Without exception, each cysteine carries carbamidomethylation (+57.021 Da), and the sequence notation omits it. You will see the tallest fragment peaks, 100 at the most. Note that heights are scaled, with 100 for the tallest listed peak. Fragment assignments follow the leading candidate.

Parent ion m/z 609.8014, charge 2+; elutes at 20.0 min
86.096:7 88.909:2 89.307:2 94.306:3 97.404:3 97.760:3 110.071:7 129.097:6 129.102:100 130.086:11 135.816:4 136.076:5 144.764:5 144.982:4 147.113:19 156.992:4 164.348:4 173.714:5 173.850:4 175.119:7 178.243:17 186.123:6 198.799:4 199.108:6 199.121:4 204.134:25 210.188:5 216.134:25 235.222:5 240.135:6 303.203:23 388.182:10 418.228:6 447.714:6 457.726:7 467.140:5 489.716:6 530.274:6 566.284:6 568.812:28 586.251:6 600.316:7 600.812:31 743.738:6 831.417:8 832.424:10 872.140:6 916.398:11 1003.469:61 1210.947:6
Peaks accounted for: 147.113 -> y_1+ +K | 204.134 -> y_2+ +G | 303.203 -> y_3+ +V | 418.228 -> y_4+ +D | 831.417 -> y_8+ | 1003.469 -> y_10+ +GN[+0.9840] | 566.284 -> y_11++ +K | 216.134 -> b_2+ +SK | 388.182 -> b_4+ +GN[+0.9840] | 916.398 -> b_9+ | 129.102 -> y_1-H2O+ | 130.086 -> y_1-NH3+ | 186.123 -> y_2-H2O+ | 199.108 -> b_2-NH3+ | 86.096 -> imm. L/I
First choice: SKGN[+0.9840]GENLDVGK (prob. 0.98)
Modified residues: deamidation on N4 | Elemental formula: C49H83N15O21 | Precursor error: -0.4 ppm | Explained intensity: 57% | Cleavages seen: 7 of 11 | Precursor neutral mass: 1217.588 Da | Order not fixed by the main ion series: G3-N4, G5-L8

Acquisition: Taxonomy: Prevotella intermedia ATCC 25611 = DSM 20706. Sample details: strain: ATCC 25611; medium: brain-heart infusion and tryptic soy broth with hemin, vitamin K and cysteine; time: 24 h growth. Digestion: trypsin. What were the spectra measured on? Orbitrap Fusion Lumos.